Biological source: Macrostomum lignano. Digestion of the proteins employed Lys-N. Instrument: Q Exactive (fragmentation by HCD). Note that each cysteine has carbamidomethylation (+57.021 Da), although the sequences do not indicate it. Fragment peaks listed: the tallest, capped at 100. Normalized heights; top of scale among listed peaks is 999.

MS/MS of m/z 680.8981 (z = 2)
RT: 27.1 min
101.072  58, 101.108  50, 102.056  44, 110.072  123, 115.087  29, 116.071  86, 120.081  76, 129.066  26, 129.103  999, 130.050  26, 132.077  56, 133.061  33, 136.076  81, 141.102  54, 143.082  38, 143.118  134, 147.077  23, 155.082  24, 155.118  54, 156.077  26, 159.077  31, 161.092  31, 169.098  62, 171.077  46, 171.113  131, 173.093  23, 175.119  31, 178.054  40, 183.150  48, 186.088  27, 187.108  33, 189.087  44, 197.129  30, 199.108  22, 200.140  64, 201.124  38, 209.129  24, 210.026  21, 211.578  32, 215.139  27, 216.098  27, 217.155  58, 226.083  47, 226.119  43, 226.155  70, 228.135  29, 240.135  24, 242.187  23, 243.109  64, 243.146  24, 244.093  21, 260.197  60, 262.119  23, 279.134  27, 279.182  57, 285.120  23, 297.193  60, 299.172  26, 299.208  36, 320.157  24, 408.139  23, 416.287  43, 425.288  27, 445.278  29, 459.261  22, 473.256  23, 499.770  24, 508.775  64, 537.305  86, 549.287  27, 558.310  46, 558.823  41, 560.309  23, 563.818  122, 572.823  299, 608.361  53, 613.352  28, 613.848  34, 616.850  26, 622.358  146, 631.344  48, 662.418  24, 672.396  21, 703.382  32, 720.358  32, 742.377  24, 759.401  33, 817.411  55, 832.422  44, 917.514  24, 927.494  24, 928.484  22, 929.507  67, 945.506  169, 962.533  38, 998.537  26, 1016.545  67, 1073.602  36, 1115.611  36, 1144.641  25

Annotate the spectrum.
101.108: a1, 102.056: imm(E), 136.076: imm(Y), 209.129: b2-NH3, 217.155: y2, 226.155: b2, 279.182: b3-H2O, 297.193: b3, 299.208: int(KAV), 408.139: int(YDE), 416.287: y4, 425.288: b4, 473.256: b8++, 537.305: b9++, 563.818: b10-H2O++, 572.823: b10++, 613.352: b11-H2O++, 613.848: b11-NH3++, 616.850: y11++, 622.358: b11++, 703.382: b6, 832.422: b7, 917.514: a8, 927.494: b8-H2O, 928.484: b8-NH3, 945.506: b8, 1073.602: b9, 1144.641: b10

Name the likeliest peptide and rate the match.
KPAKYDEIKAVV, 99%

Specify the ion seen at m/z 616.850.
m/z 616.850 is y11++: the last 11 residues (PAKYDEIKAVV), charge 2+.

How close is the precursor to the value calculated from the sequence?
Expected m/z 680.8954; deviation +4.0 ppm.

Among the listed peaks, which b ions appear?
b2, b3, b4, b6, b7, b8, b9, b10 and b11.

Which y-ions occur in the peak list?
y2, y4 and y11.